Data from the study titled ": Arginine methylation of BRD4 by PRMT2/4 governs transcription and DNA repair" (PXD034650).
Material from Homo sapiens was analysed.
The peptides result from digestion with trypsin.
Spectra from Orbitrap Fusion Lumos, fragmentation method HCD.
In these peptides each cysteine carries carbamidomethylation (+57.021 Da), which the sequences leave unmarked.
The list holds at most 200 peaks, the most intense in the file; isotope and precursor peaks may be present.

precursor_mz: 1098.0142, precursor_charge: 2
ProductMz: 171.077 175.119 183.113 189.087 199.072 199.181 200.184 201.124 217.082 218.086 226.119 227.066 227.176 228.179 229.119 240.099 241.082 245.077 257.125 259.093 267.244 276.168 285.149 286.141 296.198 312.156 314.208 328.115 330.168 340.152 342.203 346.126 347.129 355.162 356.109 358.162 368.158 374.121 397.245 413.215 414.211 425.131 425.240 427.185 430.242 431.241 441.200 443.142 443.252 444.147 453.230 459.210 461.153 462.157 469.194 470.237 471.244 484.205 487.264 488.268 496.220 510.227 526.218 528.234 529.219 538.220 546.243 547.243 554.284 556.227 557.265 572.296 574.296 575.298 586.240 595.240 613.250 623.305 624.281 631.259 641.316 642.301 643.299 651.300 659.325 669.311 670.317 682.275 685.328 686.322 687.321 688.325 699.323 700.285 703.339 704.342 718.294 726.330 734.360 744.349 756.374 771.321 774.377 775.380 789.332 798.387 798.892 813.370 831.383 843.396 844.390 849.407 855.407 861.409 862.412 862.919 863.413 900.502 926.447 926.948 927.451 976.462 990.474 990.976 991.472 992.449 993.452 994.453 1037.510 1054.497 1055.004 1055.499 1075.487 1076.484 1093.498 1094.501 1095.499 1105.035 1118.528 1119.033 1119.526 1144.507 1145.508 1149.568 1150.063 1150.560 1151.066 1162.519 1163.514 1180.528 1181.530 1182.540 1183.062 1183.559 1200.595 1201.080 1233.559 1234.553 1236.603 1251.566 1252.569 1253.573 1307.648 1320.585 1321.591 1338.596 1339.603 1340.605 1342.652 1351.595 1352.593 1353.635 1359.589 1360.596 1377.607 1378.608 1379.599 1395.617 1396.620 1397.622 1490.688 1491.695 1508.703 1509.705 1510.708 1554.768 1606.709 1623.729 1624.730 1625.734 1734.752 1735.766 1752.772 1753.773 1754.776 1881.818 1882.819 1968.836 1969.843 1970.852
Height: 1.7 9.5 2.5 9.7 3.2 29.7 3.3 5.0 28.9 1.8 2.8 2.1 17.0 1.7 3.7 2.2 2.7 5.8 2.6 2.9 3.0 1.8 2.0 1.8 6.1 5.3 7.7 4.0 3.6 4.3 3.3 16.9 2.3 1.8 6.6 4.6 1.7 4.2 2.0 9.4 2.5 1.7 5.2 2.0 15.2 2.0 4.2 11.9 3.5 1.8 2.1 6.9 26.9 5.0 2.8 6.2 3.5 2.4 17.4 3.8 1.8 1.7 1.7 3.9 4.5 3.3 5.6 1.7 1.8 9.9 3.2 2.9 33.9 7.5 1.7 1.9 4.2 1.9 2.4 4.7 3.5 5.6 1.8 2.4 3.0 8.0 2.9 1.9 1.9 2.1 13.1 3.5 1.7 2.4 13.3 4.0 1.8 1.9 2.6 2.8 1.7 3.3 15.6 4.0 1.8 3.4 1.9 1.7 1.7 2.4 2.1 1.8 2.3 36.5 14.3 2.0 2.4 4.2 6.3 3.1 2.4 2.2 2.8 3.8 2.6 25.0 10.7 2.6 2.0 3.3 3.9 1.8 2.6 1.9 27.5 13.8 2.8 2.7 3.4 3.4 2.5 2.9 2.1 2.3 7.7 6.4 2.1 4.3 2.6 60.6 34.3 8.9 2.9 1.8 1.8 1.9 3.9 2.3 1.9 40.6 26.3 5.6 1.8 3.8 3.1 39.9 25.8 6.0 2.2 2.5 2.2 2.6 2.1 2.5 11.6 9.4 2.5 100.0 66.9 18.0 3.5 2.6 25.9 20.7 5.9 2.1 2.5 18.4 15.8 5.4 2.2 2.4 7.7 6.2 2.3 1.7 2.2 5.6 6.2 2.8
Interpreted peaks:
- y1 +R, 175.119
- y5, 574.296
- y6 +E, 703.339
- y18++, 1054.497
- b2 +SL, 201.124
- b3 +E, 330.168
- b4 +E, 459.210
- b11, 1251.566
- y5-NH3, 557.265
- y6-H2O, 685.328
- b2-H2O, 183.113
- b3-H2O, 312.156
- b4-H2O, 441.200
- y5 isotope, 575.298
- y6 isotope, 704.342
- y18++ isotope, 1055.004
- y18++ 2nd isotope, 1055.499
- b11 isotope, 1252.569
- b11 2nd isotope, 1253.573
Best match: SLEEAEAYSRS[Formyl]QLEEQAAR (less likely); SLEEAEAYS[Formyl]RSQLEEQAAR (less likely)
The doubt is over which residue is modified.
Observed mass: 2194.014 Da